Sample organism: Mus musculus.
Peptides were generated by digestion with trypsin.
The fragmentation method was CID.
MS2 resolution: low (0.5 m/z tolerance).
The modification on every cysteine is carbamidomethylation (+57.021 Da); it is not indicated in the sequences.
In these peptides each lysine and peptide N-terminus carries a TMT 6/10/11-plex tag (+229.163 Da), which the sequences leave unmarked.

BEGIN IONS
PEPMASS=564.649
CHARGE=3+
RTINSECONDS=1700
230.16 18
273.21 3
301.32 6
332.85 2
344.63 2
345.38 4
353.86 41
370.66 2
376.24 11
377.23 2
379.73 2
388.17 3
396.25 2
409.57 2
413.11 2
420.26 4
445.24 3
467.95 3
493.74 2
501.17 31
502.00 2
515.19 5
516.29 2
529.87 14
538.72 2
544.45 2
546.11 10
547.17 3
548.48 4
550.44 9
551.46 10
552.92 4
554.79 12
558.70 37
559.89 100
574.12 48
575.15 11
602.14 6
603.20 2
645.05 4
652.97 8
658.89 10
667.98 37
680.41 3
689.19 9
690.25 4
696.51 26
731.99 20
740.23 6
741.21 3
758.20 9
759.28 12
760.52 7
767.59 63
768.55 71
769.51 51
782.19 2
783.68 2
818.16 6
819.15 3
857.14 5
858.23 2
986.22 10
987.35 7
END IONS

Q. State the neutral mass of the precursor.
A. 1690.925 Da, where the mass equals 3 times (m/z − 1.00728).

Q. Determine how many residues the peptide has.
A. It contains 12 residues.

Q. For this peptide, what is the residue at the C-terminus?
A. Lysine, K.

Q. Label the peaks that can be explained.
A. y1 +K at 376.24, y4++ +SSR at 353.86, y8++ at 559.89, y10++ +GE at 652.97, y11++ +S at 696.51, b2 +AS at 388.17, b3 +G at 445.24, b4 +E at 574.12, b6 +PS at 758.20, b6++ at 379.73, b8 +VE at 986.22, b11++ +SSR at 658.89, y2-NH3 at 515.19, y4-NH3 at 689.19, b6-H2O at 740.23, a4 at 546.11, precursor-H2O+++ at 558.70, y1 isotope at 377.23, y2-NH3 isotope at 516.29, b4 isotope at 575.15, y4-NH3 isotope at 690.25, b6-H2O isotope at 741.21, b8 isotope at 987.35

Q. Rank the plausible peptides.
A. ASGEPSVESSRK
How sure: confident

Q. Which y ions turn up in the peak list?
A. y1, y4, y8, y10 and y11.

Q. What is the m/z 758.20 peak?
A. m/z 758.20, ion b6, the first 6 residues (ASGEPS), charge 1+.